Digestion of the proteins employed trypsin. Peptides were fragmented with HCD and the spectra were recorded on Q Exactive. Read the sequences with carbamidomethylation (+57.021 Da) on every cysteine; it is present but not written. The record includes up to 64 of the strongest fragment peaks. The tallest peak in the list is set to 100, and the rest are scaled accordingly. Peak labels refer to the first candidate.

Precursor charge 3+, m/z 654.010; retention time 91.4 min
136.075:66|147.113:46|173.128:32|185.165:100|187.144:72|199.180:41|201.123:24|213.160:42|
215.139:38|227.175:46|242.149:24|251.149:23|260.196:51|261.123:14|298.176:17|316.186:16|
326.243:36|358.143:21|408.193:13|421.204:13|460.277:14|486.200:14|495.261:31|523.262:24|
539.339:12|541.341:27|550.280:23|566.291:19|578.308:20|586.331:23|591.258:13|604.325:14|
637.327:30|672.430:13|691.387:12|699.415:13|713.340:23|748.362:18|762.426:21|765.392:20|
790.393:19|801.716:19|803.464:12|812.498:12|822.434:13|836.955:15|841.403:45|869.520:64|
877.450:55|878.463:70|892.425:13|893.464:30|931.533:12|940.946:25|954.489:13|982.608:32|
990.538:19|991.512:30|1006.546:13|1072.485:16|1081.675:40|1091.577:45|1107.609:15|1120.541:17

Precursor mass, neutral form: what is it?
Computed: 1959.008 Da. Method: (m/z − 1.00728) × 3.

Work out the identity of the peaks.
147.113 y(1), 495.261 y(4), 566.291 y(5), 637.327 y(6), 765.392 y(7), 878.463 y(8), 1006.546 y(9), 251.149 b(2), 550.280 b(5), 713.340 b(6), 841.403 b(7), 421.204 b(7)²⁺, 954.489 b(8), 748.362 y(7)-NH3, 591.258 internal-PMAYQ, 136.075 imm(Y)

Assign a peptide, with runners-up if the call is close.
IHPMAYQLQLQAASNFK
Estimated confidence: confident, 99%